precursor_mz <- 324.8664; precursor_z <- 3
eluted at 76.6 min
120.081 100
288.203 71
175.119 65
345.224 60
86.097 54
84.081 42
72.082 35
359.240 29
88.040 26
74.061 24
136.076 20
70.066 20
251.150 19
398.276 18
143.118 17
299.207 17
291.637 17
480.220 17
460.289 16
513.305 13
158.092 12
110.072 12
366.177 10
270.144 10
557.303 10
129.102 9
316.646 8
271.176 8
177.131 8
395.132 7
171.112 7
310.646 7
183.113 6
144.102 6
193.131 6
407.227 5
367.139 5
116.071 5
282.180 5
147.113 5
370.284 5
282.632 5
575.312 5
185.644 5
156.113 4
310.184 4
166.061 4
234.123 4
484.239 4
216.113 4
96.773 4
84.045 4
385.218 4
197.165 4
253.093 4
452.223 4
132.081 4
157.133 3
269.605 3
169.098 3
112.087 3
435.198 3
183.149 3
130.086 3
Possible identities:
1. KGLVDTALR (confidence 99%)
Formula: C42H77N13O13
Monoisotopic mass: 971.5764 Da
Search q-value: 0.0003
Order not fixed by the main ion series: K1-L3
Fragment ions: 72.082 = Imm-V; 74.061 = Imm-T; 84.081 = Imm-K-NH3; 86.097 = Imm-L/I; 88.040 = Imm-D; 112.087 = Imm-R-NH3; 158.092 = y1-NH3; 169.098 = b2-NH3; 175.119 = y1; 271.176 = y2-NH3; 282.180 = b3-NH3; 288.203 = y2; 299.207 = b3; 359.240 = y3; 370.284 = a4; 398.276 = b4; 460.289 = y4; 513.305 = b5; 557.303 = y5-H2O; 575.312 = y5

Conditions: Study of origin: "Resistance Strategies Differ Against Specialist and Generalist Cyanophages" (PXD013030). The sample: organism: Synechococcus; treatment: cyanophage infection. Cleavage enzyme: trypsin. Fragmentation: HCD; instrument: Q Exactive.